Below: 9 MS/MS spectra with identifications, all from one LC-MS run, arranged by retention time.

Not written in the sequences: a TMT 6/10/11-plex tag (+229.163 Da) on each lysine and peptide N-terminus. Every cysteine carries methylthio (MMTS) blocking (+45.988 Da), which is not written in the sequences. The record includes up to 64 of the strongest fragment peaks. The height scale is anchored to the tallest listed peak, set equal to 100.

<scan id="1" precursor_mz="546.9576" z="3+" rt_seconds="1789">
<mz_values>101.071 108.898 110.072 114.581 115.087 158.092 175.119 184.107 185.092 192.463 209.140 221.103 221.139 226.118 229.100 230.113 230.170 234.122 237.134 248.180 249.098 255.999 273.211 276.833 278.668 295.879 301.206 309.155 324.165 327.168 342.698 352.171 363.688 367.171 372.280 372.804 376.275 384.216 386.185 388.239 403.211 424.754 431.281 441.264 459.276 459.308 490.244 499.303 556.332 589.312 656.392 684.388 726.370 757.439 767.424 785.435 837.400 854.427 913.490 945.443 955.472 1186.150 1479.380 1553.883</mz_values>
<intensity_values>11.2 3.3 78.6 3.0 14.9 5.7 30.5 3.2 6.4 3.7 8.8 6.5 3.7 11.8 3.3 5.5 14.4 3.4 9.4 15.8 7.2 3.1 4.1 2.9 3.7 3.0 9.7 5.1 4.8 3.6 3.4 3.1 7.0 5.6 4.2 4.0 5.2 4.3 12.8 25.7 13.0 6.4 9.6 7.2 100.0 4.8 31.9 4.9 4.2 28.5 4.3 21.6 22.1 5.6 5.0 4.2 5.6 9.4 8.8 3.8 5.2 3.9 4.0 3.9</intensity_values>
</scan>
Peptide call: ASAPQTQHVSPMR
Estimated confidence: very high, 99%
Fragment matches:
m/z 459.276: b3+
m/z 110.072: H immonium
m/z 490.244: y4+
m/z 175.119: y1+
m/z 589.312: y5+
m/z 388.239: b2+
m/z 726.370: y6+
m/z 684.388: b5+
m/z 230.170: intact tag
m/z 403.211: y3+
m/z 386.185: y3-NH3+
m/z 226.118: internal PQ
m/z 101.071: Q immonium
m/z 301.206: b1+
m/z 431.281: a3+
m/z 237.134: internal HV
m/z 854.427: y7+
m/z 913.490: b7+
m/z 209.140: internal HV-CO
m/z 441.264: b3-H2O+
m/z 363.688: y6++
m/z 185.092: internal SP
m/z 158.092: y1-NH3+
m/z 367.171: internal TQH
m/z 837.400: y7-NH3+
m/z 757.439: a6+
m/z 230.113: internal QT
m/z 955.472: y8+
m/z 309.155: internal PQT-H2O
m/z 767.424: b6-H2O+
m/z 324.165: internal HVS
m/z 656.392: a5+
m/z 785.435: b6+
m/z 556.332: b4+
m/z 273.211: a1+
m/z 327.168: internal PQT
m/z 229.100: internal PM

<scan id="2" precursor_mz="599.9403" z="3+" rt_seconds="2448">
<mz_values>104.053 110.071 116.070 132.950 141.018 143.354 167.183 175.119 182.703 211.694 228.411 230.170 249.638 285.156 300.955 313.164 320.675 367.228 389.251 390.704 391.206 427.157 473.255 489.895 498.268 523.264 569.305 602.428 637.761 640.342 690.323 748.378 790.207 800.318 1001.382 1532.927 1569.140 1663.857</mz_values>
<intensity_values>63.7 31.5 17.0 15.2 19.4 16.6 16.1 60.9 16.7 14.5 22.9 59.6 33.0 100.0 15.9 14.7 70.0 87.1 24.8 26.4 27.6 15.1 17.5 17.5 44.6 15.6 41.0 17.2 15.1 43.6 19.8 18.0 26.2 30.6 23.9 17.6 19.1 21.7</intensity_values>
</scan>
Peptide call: HMAAASAECQNYAR
Estimated confidence: very high, 99%
Fragment matches:
m/z 285.156: b3++
m/z 367.228: b1+
m/z 320.675: b4++
m/z 104.053: M immonium
m/z 175.119: y1+
m/z 230.170: intact tag
m/z 498.268: b2+
m/z 640.342: b4+
m/z 569.305: b3+
m/z 249.638: b2++
m/z 110.071: H immonium
m/z 800.318: y6+
m/z 391.206: y3-H2O+
m/z 390.704: b6-H2O++
m/z 523.264: y4+

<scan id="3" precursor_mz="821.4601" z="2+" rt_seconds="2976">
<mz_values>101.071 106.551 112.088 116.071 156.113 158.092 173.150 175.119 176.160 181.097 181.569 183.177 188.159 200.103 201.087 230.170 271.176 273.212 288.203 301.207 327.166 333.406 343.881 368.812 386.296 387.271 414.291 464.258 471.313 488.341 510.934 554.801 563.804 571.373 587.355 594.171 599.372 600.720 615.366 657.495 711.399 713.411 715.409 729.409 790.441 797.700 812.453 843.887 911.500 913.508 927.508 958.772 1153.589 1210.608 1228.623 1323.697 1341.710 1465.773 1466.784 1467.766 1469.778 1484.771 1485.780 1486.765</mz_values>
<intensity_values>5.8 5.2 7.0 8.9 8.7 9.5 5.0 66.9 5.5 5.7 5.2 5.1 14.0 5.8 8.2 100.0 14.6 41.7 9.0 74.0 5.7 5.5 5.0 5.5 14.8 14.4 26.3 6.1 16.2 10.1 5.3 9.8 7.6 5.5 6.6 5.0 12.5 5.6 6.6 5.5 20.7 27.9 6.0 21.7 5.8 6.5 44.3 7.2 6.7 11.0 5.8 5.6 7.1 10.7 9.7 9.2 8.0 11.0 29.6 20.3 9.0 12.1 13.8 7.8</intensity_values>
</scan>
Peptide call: ALGQNPTNTEVLR
Estimated confidence: very high, 99%
Fragment matches:
m/z 230.170: intact tag
m/z 301.207: b1+
m/z 175.119: y1+
m/z 812.453: prec-H2O++
m/z 273.212: a1+
m/z 713.411: b5+
m/z 414.291: b2+
m/z 471.313: b3+
m/z 386.296: a2+
m/z 271.176: y2-NH3+
m/z 387.271: y3+
m/z 599.372: b4+
m/z 1210.608: y11-H2O+
m/z 1228.623: y11+
m/z 158.092: y1-NH3+
m/z 1323.697: y12-H2O+
m/z 288.203: y2+
m/z 1341.710: y12+
m/z 1153.589: y10-H2O+
m/z 112.088: R-NH3 immonium
m/z 101.071: Q immonium
m/z 571.373: a4+

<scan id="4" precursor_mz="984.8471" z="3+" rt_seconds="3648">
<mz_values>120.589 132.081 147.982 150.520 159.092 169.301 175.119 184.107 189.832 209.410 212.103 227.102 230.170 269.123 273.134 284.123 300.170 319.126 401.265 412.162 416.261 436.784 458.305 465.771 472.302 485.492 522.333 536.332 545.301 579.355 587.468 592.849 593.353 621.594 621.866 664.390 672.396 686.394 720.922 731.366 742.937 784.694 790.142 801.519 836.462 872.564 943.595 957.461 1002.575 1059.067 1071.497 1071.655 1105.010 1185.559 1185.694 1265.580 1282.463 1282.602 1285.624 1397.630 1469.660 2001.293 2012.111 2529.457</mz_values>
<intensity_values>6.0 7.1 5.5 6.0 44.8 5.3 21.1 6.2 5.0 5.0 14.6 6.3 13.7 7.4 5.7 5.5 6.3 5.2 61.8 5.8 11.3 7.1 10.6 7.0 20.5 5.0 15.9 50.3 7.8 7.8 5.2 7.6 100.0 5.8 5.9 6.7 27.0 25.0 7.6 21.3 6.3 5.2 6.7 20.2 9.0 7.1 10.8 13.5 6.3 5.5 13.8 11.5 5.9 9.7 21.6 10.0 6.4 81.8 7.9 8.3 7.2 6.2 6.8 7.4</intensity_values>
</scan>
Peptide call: KVDAAQNWLADPNGGPEGEEQIR
Estimated confidence: very high, 99%
Fragment matches:
m/z 593.353: b7++
m/z 1282.602: y12+
m/z 401.265: b3++
m/z 536.332: b6++
m/z 159.092: W immonium
m/z 686.394: b8++
m/z 1185.694: b7+
m/z 731.366: y6+
m/z 175.119: y1+
m/z 472.302: b5++
m/z 801.519: b3+
m/z 212.103: internal PN
m/z 1071.497: y10+
m/z 230.170: intact tag
m/z 957.461: y8+
m/z 1071.655: b6+
m/z 416.261: y3+
m/z 943.595: b5+
m/z 1265.580: y12-NH3+
m/z 1185.559: y11+
m/z 1397.630: y13+
m/z 545.301: y4+
m/z 269.123: internal PNG
m/z 872.564: b4+
m/z 436.784: b4++
m/z 227.102: internal PE
m/z 742.937: b9++
m/z 300.170: internal WL
m/z 184.107: internal PN-CO
m/z 284.123: internal ADP

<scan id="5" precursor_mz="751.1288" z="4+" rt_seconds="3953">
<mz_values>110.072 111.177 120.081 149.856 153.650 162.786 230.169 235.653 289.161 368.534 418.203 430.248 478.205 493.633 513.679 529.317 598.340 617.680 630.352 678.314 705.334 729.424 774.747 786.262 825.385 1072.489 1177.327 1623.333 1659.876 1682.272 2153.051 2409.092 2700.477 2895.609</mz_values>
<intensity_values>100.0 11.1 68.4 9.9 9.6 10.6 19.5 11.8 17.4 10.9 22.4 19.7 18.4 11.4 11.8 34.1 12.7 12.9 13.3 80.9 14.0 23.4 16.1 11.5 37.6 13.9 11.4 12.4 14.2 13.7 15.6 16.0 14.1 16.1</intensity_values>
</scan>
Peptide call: EAVCFIPGEGHNLQEHHVVLVEGGR
Estimated confidence: high, 90%
Fragment matches:
m/z 110.072: H immonium
m/z 678.314: b4+
m/z 120.081: F immonium
m/z 825.385: b5+
m/z 529.317: b3+
m/z 729.424: y7+
m/z 418.203: y4+
m/z 430.248: b2+
m/z 230.169: intact tag
m/z 478.205: internal PGEGH
m/z 289.161: y3+
m/z 630.352: y6+

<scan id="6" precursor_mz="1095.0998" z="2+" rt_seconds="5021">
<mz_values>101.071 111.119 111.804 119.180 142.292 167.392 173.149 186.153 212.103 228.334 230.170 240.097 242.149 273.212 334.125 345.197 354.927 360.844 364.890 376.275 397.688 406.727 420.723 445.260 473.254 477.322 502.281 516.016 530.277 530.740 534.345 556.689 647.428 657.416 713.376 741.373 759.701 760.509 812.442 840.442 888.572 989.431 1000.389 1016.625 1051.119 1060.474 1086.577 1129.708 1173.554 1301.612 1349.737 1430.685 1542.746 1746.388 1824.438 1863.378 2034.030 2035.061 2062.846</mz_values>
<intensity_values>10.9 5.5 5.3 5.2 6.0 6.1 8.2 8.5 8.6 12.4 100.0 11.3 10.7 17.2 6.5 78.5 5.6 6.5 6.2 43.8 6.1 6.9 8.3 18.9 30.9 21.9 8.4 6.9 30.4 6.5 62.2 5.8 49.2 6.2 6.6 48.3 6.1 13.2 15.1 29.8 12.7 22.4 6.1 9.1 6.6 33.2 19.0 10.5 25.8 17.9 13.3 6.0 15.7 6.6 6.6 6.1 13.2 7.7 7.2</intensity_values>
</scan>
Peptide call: DQGPNVCALQQILGTK
Estimated confidence: very high, 99%
Fragment matches:
m/z 230.170: intact tag
m/z 345.197: b1+
m/z 534.345: y3+
m/z 647.428: y4+
m/z 741.373: b5+
m/z 376.275: y1+
m/z 1060.474: b8+
m/z 473.254: b2+
m/z 530.277: b3+
m/z 840.442: b6+
m/z 1173.554: b9+
m/z 989.431: b7+
m/z 477.322: y2+
m/z 1086.577: prec-NH3++
m/z 445.260: a2+
m/z 1301.612: b10+
m/z 1542.746: b12+
m/z 812.442: a6+
m/z 1349.737: y10+
m/z 760.509: y5+
m/z 888.572: y6+
m/z 101.071: Q immonium
m/z 242.149: internal LQ
m/z 1129.708: y8+
m/z 1016.625: y7+
m/z 212.103: internal PN
m/z 502.281: a3+
m/z 713.376: a5+
m/z 334.125: internal CAL

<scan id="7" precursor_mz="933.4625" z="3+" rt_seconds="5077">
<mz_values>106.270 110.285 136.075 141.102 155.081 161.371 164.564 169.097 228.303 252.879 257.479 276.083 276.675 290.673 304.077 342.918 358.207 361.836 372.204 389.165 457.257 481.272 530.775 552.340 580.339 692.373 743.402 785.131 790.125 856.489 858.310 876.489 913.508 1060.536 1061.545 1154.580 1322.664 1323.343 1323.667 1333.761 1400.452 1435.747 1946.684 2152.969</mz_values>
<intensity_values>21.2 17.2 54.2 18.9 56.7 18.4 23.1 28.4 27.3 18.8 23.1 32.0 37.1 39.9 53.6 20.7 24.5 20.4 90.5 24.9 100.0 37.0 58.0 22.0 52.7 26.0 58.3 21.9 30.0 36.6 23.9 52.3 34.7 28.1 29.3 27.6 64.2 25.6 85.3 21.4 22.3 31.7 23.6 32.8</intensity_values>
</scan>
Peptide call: GHGVYLGM[Oxidation]PGCLPAYDALAGEFIR
Estimated confidence: high, 90%
Fragment matches:
m/z 457.257: b7++
m/z 372.204: b5++
m/z 1323.667: y12+ iso1
m/z 1322.664: y12+
m/z 743.402: b5+
m/z 530.775: b8++
m/z 155.081: internal PG
m/z 136.075: Y immonium
m/z 304.077: internal PGC
m/z 580.339: b4+
m/z 876.489: y8+
m/z 290.673: b4++
m/z 481.272: b3+
m/z 856.489: b6+
m/z 913.508: b7+
m/z 1435.747: y13+
m/z 1061.545: b8+ iso1
m/z 169.097: internal PA
m/z 1060.536: b8+
m/z 1154.580: y10+
m/z 692.373: y6+
m/z 552.340: a4+
m/z 141.102: internal PA-CO

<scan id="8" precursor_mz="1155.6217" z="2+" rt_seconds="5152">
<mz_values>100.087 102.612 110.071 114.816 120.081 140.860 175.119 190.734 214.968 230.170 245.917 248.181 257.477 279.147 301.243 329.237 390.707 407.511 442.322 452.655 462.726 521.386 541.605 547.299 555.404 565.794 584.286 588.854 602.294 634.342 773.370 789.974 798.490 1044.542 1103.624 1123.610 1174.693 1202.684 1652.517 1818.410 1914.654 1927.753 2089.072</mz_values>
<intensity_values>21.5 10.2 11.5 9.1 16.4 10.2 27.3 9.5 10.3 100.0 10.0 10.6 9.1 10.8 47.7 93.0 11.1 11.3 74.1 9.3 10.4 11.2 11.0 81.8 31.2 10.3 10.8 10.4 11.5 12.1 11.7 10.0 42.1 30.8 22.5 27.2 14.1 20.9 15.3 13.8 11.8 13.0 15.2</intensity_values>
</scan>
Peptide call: VILQDFTGVPSVVDFAAM[Oxidation]R
Estimated confidence: high, 90%
Fragment matches:
m/z 230.170: intact tag
m/z 329.237: b1+
m/z 547.299: y5-CH4SO+
m/z 442.322: b2+
m/z 301.243: a1+
m/z 798.490: b5+
m/z 555.404: b3+
m/z 1044.542: y10-CH4SO+
m/z 175.119: y1+
m/z 1103.624: b8+
m/z 1202.684: b9+
m/z 120.081: F immonium
m/z 1174.693: a9+

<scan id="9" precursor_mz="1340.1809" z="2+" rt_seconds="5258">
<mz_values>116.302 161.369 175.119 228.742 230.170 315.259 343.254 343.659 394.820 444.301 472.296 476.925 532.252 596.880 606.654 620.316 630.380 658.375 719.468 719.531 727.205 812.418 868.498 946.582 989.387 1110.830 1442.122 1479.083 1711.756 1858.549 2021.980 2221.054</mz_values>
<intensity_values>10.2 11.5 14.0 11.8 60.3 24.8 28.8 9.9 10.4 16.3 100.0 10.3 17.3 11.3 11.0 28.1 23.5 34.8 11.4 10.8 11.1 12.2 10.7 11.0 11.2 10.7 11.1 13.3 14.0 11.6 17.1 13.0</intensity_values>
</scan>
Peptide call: LEWPLTEVAEGVFETEAPGGYR
Estimated confidence: high, 90%
Fragment matches:
m/z 472.296: b2+
m/z 230.170: intact tag
m/z 658.375: b3+
m/z 343.254: b1+
m/z 620.316: y6+
m/z 315.259: a1+
m/z 630.380: a3+
m/z 532.252: y5-NH3+
m/z 2021.980: y19+
m/z 444.301: a2+
m/z 175.119: y1+

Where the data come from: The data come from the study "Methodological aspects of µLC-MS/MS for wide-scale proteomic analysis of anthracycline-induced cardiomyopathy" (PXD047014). The origin of the sample is Oryctolagus cuniculus. The study tests whether microflow LC-MS/MS can replace nanoflow LC-MS/MS for deep TMT-based proteomics, applied to rabbit left ventricular myocardium from severe daunorubicin-induced cardiomyopathy. Three daunorubicin-treated and three saline control rabbits were TMT-labelled, pooled, and analysed after 1D or 2D (high-pH fractionation) separation. LV myocardium lysed in SDC/urea, TCEP/MMTS, acetone precipitation, Lys-C/trypsin digestion, TMT 10-plex labelling and pooling, high-pH reversed-phase fractionation, microflow (HALO C18, 1 mm) or nanoflow LC on Q Exactive Plus, positive mode MS2. Sample details: strain: New Zealand White; material: left ventricular myocardium; tmt channels: daunorubicin-treated and saline control, 3 animals each. The digesting enzyme was trypsin. Ions fragmented via HCD.